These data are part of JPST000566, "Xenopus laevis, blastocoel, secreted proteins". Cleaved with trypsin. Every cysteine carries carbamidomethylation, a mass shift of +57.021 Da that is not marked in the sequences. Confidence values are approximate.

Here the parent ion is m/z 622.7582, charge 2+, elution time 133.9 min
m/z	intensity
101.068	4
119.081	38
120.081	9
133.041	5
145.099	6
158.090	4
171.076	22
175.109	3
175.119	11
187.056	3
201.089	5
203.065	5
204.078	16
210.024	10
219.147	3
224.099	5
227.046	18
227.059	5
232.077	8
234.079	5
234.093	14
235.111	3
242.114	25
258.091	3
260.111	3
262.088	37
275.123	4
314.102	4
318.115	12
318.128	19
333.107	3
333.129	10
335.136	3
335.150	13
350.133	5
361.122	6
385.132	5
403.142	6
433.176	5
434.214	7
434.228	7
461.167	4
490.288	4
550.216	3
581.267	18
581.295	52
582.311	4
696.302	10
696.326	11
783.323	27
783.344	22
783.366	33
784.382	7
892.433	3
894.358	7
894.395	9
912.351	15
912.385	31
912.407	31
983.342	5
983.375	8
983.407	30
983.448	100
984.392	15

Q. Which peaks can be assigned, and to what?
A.
y1 175.12
y2 335.15
y3 434.21
y4 581.30
y5 696.30
y6 783.34
y7 912.39
y8 983.41
b2 262.09
b3 333.13
y1-NH3 158.09
y2-NH3 318.13
y7-H2O 894.40
a2 234.09
internal SDF 350.13
internal CAE 361.12
internal AESD 403.14
immonium F 120.08
immonium C(cam) 133.04

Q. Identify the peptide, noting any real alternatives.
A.
1. TCAESDFVCR [near certain]